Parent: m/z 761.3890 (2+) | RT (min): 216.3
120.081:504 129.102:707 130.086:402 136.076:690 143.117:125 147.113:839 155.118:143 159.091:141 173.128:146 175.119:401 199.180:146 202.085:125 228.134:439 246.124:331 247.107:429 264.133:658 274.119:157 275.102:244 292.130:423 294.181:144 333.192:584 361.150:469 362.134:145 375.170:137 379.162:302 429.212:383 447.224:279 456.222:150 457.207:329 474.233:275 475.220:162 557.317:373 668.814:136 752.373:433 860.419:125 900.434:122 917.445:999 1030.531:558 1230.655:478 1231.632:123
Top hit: QYSIIGNQGDIWK [99%]
Modified residues: none
Elemental formula: C69H104N18O21
Calculated monoisotopic mass: 1520.7623 Da
Precursor mass error: +0.7 ppm
Intensity explained: 64%
Source protein: MAM domain-containing protein (TRIADDRAFT_64188, B3S5U0)
Protein positions: 1782-1794
Observed mass: 1520.763 Da
Order not fixed by the main ion series: Q1-Y2, N7-I11
Peak annotations: 147.113 y1; 333.192 y2; 860.419 y7; 917.445 y8; 1030.531 y9; 1230.655 y11; 292.130 b2; 379.162 b3; 129.102 y1-H2O; 130.086 y1-NH3; 274.119 b2-H2O; 275.102 b2-NH3; 361.150 b3-H2O; 362.134 b3-NH3; 474.233 b4-H2O; 475.220 b4-NH3; 264.133 a2; 752.373 prec-H2O++; 136.076 Imm-Y; 159.091 Imm-W

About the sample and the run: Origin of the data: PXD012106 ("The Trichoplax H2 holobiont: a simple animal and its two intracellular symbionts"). The sample originates from Trichoplax sp. H2. Conditions of this sample: material: whole animals. enzyme=trypsin. Recorded with HCD fragmentation (instrument: Q Exactive).